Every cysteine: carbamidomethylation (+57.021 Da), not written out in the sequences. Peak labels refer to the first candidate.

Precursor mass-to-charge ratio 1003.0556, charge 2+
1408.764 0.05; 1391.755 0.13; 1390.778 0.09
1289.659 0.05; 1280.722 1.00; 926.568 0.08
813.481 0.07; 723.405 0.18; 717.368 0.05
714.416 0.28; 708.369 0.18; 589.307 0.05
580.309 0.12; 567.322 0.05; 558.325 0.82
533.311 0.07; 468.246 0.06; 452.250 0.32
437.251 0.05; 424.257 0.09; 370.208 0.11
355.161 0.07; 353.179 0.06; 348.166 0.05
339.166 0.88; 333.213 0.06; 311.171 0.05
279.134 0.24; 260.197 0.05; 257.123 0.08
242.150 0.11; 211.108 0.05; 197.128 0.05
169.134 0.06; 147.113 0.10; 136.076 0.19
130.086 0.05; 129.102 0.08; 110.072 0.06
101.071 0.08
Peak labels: 147.113 (y1), 333.213 (y3), 558.325 (y6), 714.416 (y7), 813.481 (y8), 926.568 (y9), 1280.722 (y13), 129.102 (y1-H2O), 130.086 (y1-NH3), 1390.778 (y14-H2O), 1391.755 (y14-NH3), 211.108 (b2-NH3), 339.166 (b3-NH3), 452.250 (b4-NH3), 580.309 (b5-NH3), 708.369 (b6-NH3), 101.071 (a1), 242.150 (QL internal), 257.123 (QQ internal), 311.171 (K(+27.99)PG internal), 355.161 (PGAE internal), 370.208 (QLQ internal), 468.246 (PGAEL internal)
Peptide call: QVQLQQPGAELVK(+27.99)PGASVK 40%
Observed mass: 2004.097 Da

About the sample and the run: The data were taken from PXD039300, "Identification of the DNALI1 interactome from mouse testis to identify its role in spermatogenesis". Derived from Mus musculus. Experimental condition: material: testis; genotype: wild type; treatment: anti-DNALI1 immunoprecipitation; extract: anti-DNALI1 immunoprecipitate; method: Orbitrap Fusion HCD DDA. The digest was prepared with trypsin. Processing: isotope clusters collapsed and converted to charge 1; other peaks left as measured.